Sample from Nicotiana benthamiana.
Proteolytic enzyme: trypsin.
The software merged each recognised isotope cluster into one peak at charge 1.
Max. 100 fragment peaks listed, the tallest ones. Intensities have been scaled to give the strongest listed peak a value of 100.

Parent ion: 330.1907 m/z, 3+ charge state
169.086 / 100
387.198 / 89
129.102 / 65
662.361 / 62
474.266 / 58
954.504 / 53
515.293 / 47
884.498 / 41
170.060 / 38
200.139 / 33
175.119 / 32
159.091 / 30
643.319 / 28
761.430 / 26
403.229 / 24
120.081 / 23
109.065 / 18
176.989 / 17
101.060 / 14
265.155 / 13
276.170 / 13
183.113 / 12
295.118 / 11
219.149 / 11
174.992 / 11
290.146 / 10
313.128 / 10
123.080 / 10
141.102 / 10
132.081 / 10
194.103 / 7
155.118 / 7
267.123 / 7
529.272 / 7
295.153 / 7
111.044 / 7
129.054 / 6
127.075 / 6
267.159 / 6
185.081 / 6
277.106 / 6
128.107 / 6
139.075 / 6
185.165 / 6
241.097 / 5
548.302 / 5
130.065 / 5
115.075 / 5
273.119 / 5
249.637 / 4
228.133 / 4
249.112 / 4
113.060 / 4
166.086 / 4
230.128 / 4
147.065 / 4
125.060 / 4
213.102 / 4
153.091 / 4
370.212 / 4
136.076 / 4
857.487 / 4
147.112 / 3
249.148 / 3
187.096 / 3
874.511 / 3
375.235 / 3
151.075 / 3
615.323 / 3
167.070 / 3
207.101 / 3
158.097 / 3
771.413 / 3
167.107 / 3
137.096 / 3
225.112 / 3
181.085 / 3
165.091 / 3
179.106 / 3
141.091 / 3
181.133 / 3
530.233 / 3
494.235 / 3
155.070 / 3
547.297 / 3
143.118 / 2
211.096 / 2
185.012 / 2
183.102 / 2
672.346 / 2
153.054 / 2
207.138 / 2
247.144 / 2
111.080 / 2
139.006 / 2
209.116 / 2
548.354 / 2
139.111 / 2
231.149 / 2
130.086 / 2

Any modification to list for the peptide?
No, nothing to report.

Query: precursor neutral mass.
Neutral mass = 3 × (m/z − 1.00728) = 987.550 Da.

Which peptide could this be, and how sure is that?
NLVFKPDR (almost certain)

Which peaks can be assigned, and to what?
[(120.081, "Imm-F"), (175.119, "y1"), (194.103, "y3 2+"), (200.139, "a2"), (228.133, "b2"), (249.148, "y4-H2O 2+"), (249.637, "y4-NH3 2+"), (273.119, "y2-NH3"), (290.146, "y2"), (387.198, "y3"), (474.266, "b4"), (515.293, "y4"), (662.361, "y5"), (761.430, "y6"), (857.487, "y7-NH3"), (874.511, "y7")]